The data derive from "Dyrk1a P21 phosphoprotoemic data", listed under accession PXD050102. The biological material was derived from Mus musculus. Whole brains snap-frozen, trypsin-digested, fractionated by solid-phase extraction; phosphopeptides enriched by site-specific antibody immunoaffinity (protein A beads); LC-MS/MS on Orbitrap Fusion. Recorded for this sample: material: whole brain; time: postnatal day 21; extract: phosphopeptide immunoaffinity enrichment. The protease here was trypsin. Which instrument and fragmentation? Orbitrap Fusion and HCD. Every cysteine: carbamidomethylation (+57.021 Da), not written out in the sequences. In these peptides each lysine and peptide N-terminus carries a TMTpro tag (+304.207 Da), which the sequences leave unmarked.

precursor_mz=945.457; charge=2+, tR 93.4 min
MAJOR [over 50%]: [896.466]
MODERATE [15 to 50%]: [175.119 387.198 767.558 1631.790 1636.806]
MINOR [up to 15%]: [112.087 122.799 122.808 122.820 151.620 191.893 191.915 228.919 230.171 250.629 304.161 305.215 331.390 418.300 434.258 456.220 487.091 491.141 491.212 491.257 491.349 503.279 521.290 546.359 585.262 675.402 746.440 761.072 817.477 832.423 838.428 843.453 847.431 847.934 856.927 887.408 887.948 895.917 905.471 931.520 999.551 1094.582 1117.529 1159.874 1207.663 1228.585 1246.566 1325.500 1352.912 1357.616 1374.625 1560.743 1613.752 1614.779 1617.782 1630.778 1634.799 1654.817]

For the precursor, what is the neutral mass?
The neutral mass is 1888.899 Da, from (m/z − 1.00728) × 2.

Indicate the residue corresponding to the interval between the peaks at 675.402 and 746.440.
The separation is 71.038, consistent with alanine (A) at residue mass 71.037.

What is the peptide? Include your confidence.
LQEAANYIES(+79.97)PDR (near certain)

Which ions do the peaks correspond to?
prec-98(2+) at 896.466 | y(1) at 175.119 | y(3) at 387.198 | b(1) at 418.300 | b(2) at 546.359 | b(3) at 675.402 | b(7) at 1094.582 | cleaved tag at 305.215 | y(12)-98 at 1374.625 | y(10)-98 at 1117.529 | b(6) at 931.520 | b(4) at 746.440 | y(4)-98 at 456.220 | b(5) at 817.477 | b(8) at 1207.663 | y(11)-98 at 1246.566 | y(5)-98 at 585.262 | R-17 immonium at 112.087

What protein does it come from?
Neuron navigator 1 (Nav1, Q8CH77), residues 1851 to 1863.

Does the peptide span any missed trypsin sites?
No, none.